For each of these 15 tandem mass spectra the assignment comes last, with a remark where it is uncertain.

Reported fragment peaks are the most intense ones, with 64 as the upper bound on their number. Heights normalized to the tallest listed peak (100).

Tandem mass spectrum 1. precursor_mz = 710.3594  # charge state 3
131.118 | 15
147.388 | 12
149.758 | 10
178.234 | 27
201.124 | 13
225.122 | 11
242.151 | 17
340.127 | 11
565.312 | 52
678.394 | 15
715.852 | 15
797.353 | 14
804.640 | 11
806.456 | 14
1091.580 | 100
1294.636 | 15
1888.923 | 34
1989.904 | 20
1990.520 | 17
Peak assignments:
mz,ion
201.124,int. TV
225.122,b2-NH3
242.151,b2
340.127,int. HSD
565.312,y4
678.394,y5
715.852,y12++
806.456,y6
1091.580,y9
Rank 1: LQETVQHSDPSTQILYNR
Estimated probability: 90%
Specificity: one end was not made by the enzyme

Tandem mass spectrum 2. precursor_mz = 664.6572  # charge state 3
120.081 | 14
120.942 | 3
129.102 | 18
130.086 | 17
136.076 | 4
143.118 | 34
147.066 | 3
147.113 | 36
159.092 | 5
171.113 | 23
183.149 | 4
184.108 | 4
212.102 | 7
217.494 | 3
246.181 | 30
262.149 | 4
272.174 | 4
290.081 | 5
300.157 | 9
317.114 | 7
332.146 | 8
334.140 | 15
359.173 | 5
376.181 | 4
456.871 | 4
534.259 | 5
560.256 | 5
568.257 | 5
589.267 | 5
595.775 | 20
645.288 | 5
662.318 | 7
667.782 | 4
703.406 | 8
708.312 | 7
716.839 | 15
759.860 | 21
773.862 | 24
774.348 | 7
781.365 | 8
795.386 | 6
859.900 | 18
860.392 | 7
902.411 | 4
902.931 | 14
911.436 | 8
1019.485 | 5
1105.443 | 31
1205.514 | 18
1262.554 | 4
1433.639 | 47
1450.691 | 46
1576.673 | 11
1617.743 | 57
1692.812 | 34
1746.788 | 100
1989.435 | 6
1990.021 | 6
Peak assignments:
mz,ion
129.102,y1-H2O
130.086,y1-NH3
143.118,a2
147.113,y1
171.113,b2
246.181,y2
300.157,b3
703.406,y7
716.839,y14-H2O++
781.365,y15-H2O++
902.931,y17-NH3++
911.436,y17++
1105.443,b10
1433.639,b14
1450.691,y14
1617.743,b16
1692.812,y16
1746.788,b17
Rank 1: GLELEPGNEQLASGLAEVK with a calcium ion in place of two protons (+37.947 Da); the site is not settled
Estimated probability: 90%

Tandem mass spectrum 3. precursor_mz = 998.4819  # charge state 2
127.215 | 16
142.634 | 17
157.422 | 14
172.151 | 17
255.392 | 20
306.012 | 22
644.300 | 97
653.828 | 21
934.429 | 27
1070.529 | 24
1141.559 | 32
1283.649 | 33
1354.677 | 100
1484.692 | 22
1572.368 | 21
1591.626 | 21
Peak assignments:
mz,ion
644.300,y5
1070.529,y9
1141.559,y10
1283.649,y12
1354.677,y13
Rank 1: ASPAANEAAAAQANIPDEQR isolated at M+1
Estimated probability: 90%

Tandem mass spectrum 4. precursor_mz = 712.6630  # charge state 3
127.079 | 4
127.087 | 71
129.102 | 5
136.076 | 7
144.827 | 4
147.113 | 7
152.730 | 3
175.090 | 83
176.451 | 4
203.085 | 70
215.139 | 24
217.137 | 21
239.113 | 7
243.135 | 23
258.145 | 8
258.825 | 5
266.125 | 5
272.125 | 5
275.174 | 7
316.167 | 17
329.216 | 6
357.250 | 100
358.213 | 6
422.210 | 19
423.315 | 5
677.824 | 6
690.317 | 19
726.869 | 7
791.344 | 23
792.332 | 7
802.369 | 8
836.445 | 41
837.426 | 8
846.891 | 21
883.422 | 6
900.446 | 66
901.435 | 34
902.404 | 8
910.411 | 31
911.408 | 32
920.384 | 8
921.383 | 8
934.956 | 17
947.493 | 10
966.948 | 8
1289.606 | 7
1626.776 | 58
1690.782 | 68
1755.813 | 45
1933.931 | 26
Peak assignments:
mz,ion
129.102,y1-H2O
136.076,imm Y
147.113,y1
175.090,a2
203.085,b2
258.145,y2-NH3
275.174,y2
316.167,b3
422.210,y3
690.317,y5
802.369,y13++
836.445,y7-CH4SO
883.422,y7-NH3
900.446,y7
910.411,y15++
934.956,y16-CH4SO++
966.948,y16++
1626.776,y14-CH4SO
1690.782,y14
1755.813,y15-CH4SO
Rank 1: AMIESSYSTHQPLMHM[+15.9949]QK isolated at M+1
Estimated probability: 95%

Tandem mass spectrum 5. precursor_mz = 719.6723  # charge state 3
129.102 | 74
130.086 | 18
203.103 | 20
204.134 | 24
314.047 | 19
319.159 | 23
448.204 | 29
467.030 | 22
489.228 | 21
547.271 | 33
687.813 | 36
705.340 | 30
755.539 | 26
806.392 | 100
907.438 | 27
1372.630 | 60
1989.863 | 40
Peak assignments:
mz,ion
129.102,y1-H2O
130.086,y1-NH3
203.103,b2
204.134,y2
319.159,y3
448.204,y4
547.271,y5
705.340,y7
806.392,y8
907.438,y9
Rank 1: TTFKPETESNNTTSAVEDGK isolated at M+1
Estimated probability: 90%

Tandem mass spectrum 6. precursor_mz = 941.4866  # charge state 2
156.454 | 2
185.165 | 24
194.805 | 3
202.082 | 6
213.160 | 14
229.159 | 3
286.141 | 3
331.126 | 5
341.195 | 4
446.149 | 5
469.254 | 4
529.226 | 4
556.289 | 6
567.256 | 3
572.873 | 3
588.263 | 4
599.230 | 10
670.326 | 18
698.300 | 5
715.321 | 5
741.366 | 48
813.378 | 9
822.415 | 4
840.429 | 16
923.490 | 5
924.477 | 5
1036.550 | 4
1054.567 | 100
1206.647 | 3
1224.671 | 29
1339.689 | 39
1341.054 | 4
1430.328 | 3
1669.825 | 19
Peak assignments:
mz,ion
185.165,a2
202.082,int. SN
213.160,b2
286.141,int. N[+0.9840]GI
331.126,int. SNE
341.195,y3
446.149,int. SNEN[+0.9840]
469.254,y4
556.289,y5
670.326,y6
698.300,b7-NH3
715.321,b7
741.366,y7
822.415,y8-H2O
840.429,y8
923.490,b9-H2O
924.477,b9-NH3
1036.550,y10-H2O
1054.567,y10
1206.647,y12-H2O
1224.671,y12
1339.689,y13
1669.825,y16
Rank 1: IVSNEN[+0.9840]GIITVANSQGHK
Estimated probability: 95%

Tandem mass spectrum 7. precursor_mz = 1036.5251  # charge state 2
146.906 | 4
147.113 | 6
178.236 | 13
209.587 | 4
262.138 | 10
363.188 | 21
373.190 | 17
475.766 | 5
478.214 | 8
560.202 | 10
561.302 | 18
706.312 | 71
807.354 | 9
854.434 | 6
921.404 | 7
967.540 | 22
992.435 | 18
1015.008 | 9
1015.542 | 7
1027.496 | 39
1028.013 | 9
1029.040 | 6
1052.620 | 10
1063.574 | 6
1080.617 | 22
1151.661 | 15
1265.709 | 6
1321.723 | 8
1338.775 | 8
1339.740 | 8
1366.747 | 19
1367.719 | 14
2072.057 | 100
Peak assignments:
mz,ion
147.113,y1
262.138,y2
363.188,y3
478.214,y4
560.202,int. PMDTD
706.312,y6
807.354,y7
854.434,b7
921.404,y8
967.540,b8
992.435,y9
1028.013,p-NH3++
1052.620,a9
1063.574,b9-NH3
1080.617,b9
1151.661,b10
1265.709,b11
1366.747,b12
2072.057,p
Rank 1: [+43.0058]-RIENANILIANTPMDTDK
Estimated probability: 40%
Could also be: [+43.0058]-RLENANILIANTPMDTDK, probability 40%; anything else, probability 20%
Leucine and isoleucine cannot be told apart here.

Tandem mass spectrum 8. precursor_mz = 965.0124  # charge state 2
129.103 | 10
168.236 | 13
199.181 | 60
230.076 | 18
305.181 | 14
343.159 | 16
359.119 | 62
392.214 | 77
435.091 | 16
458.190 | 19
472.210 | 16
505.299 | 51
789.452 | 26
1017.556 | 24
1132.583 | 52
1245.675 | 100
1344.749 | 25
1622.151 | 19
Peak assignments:
mz,ion
129.103,y1-H2O
199.181,a2
230.076,int. N[+0.9840]N
305.181,y3
343.159,int. IN[+0.9840]N
359.119,int. N[+0.9840]NE
392.214,y4
458.190,int. N[+0.9840]NEV
505.299,y5
789.452,y8
1017.556,y10
1132.583,y11
1245.675,y12
1344.749,y13
Rank 1: LIN[+0.9840]NEVLDDINGIISTGK
Estimated probability: 45%
Could also be: LINN[+0.9840]EVLDDINGIISTGK, probability 45%

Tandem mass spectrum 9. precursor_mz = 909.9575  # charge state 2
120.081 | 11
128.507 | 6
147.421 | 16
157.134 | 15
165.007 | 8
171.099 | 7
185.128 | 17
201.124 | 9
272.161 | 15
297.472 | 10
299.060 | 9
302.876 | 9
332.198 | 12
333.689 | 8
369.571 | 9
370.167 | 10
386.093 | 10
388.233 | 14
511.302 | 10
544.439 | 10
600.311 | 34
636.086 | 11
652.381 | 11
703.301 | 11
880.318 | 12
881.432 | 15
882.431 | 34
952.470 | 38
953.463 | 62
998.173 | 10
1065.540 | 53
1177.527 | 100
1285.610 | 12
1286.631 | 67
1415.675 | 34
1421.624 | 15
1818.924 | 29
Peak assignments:
mz,ion
120.081,imm F
157.134,a2
185.128,b2
332.198,b3
388.233,y3
600.311,y5
881.432,y8
882.431,y8 iso1
952.470,y9
1065.540,y10
1285.610,y12
Rank 1: IAFAEGYLAGSHPDNVR isolated at M+2
Estimated probability: 99%

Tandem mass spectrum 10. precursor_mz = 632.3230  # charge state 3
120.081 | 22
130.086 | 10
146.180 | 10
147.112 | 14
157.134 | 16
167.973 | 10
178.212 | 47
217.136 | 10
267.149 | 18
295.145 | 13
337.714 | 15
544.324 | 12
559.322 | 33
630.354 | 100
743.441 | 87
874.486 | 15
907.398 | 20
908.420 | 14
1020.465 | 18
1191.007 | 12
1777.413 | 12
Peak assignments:
mz,ion
120.081,imm F
130.086,y1-NH3
147.112,y1
267.149,a2
295.145,b2
559.322,y5
630.354,y6
743.441,y7
874.486,y8
907.398,b8
1020.465,b9
Rank 1: FFEPQSGNIMIAGQNIK isolated at M+1
Estimated probability: 90%

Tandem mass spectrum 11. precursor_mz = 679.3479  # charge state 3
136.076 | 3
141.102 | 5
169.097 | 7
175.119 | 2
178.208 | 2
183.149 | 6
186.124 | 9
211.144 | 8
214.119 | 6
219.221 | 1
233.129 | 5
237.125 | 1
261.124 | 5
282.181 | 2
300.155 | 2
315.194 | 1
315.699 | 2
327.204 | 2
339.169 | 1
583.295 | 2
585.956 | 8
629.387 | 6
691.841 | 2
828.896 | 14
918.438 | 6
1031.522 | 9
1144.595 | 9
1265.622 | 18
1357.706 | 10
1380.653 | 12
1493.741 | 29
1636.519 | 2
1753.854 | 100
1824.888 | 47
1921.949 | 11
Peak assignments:
mz,ion
136.076,imm Y
141.102,int. PA-CO
169.097,int. PA
175.119,y1
183.149,a2
211.144,b2
233.129,int. PY-CO
261.124,int. PY
282.181,b3
315.194,y5++
315.699,y5++ iso1
629.387,y5
828.896,y14++
1265.622,y11
1380.653,y12
1493.741,y13
1753.854,y15
1824.888,y16
1921.949,y17
Rank 1: LPAPYLDTYGEADQGLRR isolated at M+1
Estimated probability: 99%

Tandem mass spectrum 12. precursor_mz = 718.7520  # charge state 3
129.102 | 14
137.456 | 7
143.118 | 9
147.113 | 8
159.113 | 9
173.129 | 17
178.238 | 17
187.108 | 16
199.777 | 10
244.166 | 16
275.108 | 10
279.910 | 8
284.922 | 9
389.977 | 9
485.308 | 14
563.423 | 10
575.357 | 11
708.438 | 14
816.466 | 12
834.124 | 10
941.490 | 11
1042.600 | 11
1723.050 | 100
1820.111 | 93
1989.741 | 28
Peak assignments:
mz,ion
129.102,y1-H2O
147.113,y1
159.113,a2
187.108,b2
485.308,y4
575.357,int. PPLPVA
708.438,y13++
1723.050,y16
1820.111,y17
Rank 1: SVM[+15.9949]PPPLPVAEPLKPVPQIK isolated at M+1
Estimated probability: 70%
Could also be: SVMP[+15.9949]PPLPVAEPLKPVPQIK isolated at M+1, probability 5%; SVMPP[+15.9949]PLPVAEPLKPVPQIK isolated at M+1, probability 5%; SVMPPP[+15.9949]LPVAEPLKPVPQIK isolated at M+1, probability 5%
Same sequence; the site is what is uncertain.

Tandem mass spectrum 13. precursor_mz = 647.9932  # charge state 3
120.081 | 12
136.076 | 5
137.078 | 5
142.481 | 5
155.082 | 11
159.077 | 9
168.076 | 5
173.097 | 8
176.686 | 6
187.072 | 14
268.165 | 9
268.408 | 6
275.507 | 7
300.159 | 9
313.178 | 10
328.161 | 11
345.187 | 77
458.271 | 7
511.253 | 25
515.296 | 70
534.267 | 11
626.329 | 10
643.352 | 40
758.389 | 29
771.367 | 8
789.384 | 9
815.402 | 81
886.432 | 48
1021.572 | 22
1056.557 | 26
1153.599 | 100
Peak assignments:
mz,ion
120.081,imm F
155.082,int. PG
159.077,a2
173.097,y3++
187.072,b2
268.165,int. GLP
300.159,b3
328.161,y3-NH3
345.187,y3
458.271,y4
511.253,int. PGLAGD
515.296,y5
626.329,y6-NH3
643.352,y6
758.389,y7
771.367,b8-H2O
789.384,b8
815.402,y8
886.432,b9
1056.557,y11
1153.599,y12
Rank 1: GELGFDGLPGLAGDQGLP[+15.9949]GR
Estimated probability: 70%
Could also be: anything else, probability 30%

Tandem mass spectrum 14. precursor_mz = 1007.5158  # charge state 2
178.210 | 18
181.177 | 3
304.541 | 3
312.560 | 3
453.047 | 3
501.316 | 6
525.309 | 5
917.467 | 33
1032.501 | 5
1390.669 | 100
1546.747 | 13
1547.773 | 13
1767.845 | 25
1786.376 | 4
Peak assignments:
mz,ion
501.316,y5
525.309,b6
917.467,y9
1032.501,y10
1390.669,y13
1546.747,y15
Rank 1: APTVVGVPNFN[+0.9840]ATEDAAALR
Estimated probability: 90%

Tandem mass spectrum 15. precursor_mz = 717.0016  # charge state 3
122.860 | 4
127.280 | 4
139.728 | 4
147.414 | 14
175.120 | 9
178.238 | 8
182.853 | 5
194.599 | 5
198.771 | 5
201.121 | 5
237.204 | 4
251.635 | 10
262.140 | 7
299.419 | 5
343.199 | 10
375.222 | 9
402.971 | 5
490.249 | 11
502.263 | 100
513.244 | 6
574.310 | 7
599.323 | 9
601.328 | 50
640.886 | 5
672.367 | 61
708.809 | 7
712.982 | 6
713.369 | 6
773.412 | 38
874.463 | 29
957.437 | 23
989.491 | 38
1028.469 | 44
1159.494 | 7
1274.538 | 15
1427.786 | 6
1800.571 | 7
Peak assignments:
mz,ion
175.120,y1
194.599,y3-NH3++
251.635,y4++
502.263,y4
599.323,b5
601.328,y5
672.367,y6
713.369,b6
773.412,y7
874.463,y8
957.437,b8
989.491,y9
1028.469,b9
1159.494,b10
1274.538,b11
Rank 1: KNNLENEDAMDTTAVPTER isolated at M+1
Estimated probability: 99%

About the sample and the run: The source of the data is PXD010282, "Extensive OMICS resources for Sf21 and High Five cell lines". Organisms in this study: Spodoptera frugiperda and Trichoplusia ni. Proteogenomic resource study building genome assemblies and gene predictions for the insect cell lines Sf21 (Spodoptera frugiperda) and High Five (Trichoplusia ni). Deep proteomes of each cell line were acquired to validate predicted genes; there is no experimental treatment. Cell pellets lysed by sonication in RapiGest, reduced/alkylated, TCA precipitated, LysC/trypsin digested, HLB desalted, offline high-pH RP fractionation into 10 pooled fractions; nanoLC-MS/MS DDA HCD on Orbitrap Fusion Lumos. The peptides result from digestion with trypsin. The software merged each recognised isotope cluster into one peak at charge 1.